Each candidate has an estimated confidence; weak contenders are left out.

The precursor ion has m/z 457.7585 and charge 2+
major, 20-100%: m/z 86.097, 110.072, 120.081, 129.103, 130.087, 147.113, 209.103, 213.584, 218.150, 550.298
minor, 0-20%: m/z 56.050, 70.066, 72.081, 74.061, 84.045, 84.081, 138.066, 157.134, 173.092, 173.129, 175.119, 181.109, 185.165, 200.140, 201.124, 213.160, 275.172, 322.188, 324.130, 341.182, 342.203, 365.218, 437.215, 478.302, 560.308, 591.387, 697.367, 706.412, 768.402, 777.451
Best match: HADLLFAK [near certain, 99%]
Modifications: none
Chemical formula: C43H67N11O11
Precursor mass error: +0.3 ppm
Intensity explained: 81%
Bond coverage: 7 of 7
Protein: Phosphoserine phosphatase (CNAG_07740, J9VQI2)
Protein positions: 204-211
Precursor neutral mass: 913.502 Da
Assigned peaks:
- 147.113: y1
- 218.150: y2
- 365.218: y3
- 478.302: y4
- 591.387: y5
- 706.412: y6
- 777.451: y7
- 209.103: b2
- 324.130: b3
- 437.215: b4
- 550.298: b5
- 697.367: b6
- 768.402: b7
- 129.103: y1-H2O
- 130.087: y1-NH3
- 200.140: y2-H2O
- 201.124: y2-NH3
- 181.109: a2
- 342.203: int. DLL
- 84.081: immonium K-NH3
- 86.097: immonium L/I
- 110.072: immonium H
- 120.081: immonium F

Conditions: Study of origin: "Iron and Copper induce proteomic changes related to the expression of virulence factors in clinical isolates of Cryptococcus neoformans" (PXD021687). Species: Cryptococcus neoformans VNI. Experimental condition: strain: clinical isolate 2807 (VNI); material: cytoplasmic protein extract of yeast cells; medium: minimal medium. Digested with trypsin. The instrument in this experiment was Q Exactive HF.